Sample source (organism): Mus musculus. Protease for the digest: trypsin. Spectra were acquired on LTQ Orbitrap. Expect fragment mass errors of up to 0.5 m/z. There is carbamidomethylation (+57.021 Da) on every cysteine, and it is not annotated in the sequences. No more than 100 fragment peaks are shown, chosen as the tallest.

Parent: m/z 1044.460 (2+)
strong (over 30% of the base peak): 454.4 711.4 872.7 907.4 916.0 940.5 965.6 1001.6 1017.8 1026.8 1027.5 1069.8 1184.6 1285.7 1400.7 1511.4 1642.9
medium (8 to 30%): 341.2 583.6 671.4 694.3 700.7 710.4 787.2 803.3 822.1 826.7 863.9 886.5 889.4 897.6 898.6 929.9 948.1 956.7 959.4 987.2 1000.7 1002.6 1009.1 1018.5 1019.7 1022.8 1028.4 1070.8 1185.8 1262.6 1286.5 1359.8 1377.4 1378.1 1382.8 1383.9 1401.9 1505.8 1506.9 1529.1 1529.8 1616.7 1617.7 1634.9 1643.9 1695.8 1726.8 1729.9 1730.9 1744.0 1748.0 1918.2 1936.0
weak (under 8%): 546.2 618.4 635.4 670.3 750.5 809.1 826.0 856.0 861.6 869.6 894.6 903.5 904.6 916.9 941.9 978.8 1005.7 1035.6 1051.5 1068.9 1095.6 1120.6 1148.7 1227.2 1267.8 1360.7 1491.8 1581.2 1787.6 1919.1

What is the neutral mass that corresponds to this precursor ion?
Neutral mass = 2 × (m/z − 1.00728) = 2086.905 Da.

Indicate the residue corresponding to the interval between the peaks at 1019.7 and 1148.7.
Gap: 129.0 | Match: glutamate (E) | Residue mass: 129.0

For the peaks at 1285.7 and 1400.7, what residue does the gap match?
The interval measures 115.0 and matches aspartate (D), residue mass 115.0.

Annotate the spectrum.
{"341.2": "y3 +GMK(+6.02)", "454.4": "y4 +L", "583.6": "y5 +E", "711.4": "y6 +Q", "826.7": "y7 +D", "940.5": "y8 +N", "1069.8": "y9 +E", "1184.6": "y10 +D", "1285.7": "y11 +T", "1400.7": "y12 +D", "1642.9": "y14 +NQ", "822.1": "y14++", "1744.0": "y15 +T", "872.7": "y15++", "916.0": "y16++ +S", "965.6": "y17++ +V", "1009.1": "y18++ +S", "803.3": "b8", "1019.7": "b10 +TD", "1148.7": "b11 +E", "1262.6": "b12 +N", "1377.4": "b13 +D", "1505.8": "b14 +Q", "1634.9": "b15 +E", "1748.0": "b16 +L", "1936.0": "b18 +GM", "1051.5": "y9-H2O", "1267.8": "y11-H2O", "1382.8": "y12-H2O", "1726.8": "y15-NH3", "670.3": "b7-H2O", "671.4": "b7-NH3", "886.5": "b9-H2O", "1001.6": "b10-H2O", "1359.8": "b13-H2O", "1616.7": "b15-H2O", "1729.9": "b16-H2O", "1730.9": "b16-NH3", "1120.6": "a11", "1035.6": "precursor-H2O++", "1002.6": "b10-H2O 13C", "1070.8": "y9 13C", "1286.5": "y11 13C", "1401.9": "y12 13C", "1643.9": "y14 13C"}

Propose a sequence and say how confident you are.
ASVSTNQDTDENDQELGMK(+6.02)
Match confidence: very high

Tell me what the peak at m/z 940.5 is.
The peak at m/z 940.5 is y8: the last 8 residues (NDQELGMK), charge 1+.